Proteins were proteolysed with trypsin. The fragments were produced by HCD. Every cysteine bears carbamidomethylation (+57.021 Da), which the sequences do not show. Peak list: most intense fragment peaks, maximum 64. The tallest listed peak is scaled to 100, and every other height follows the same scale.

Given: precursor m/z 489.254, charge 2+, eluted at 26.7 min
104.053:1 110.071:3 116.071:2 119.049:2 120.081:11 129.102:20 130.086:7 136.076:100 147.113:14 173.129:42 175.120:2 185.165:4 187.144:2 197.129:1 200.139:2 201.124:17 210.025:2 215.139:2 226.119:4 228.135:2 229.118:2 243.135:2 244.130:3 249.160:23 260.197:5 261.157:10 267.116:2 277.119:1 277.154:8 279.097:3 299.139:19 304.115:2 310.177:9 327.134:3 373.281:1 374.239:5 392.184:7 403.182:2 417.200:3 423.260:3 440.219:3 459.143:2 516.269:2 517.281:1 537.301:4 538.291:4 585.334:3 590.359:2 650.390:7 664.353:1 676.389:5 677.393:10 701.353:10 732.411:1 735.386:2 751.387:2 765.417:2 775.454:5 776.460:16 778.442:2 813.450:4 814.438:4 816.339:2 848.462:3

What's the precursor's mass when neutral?
First m/z − 1.00728, then × 2: 976.493 Da.

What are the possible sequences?
YIYDLYK [0.85] / YIYDIYK [0.10]
The I/L forms fit the peaks equally well.

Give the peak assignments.
imm. Y 136.076; a2 249.160; y1-H2O 129.102; DL-CO internal 201.124; y1 147.113; y5 701.353; y2 310.177; b2 277.154; y1-NH3 130.086; IYD internal 392.184; y4 538.291; y6 814.438; y3 423.260; YD internal 279.097; b3 440.219; DL internal 229.118

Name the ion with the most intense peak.
Ion imm. Y is the peak at m/z 136.076: the immonium ion of tyrosine.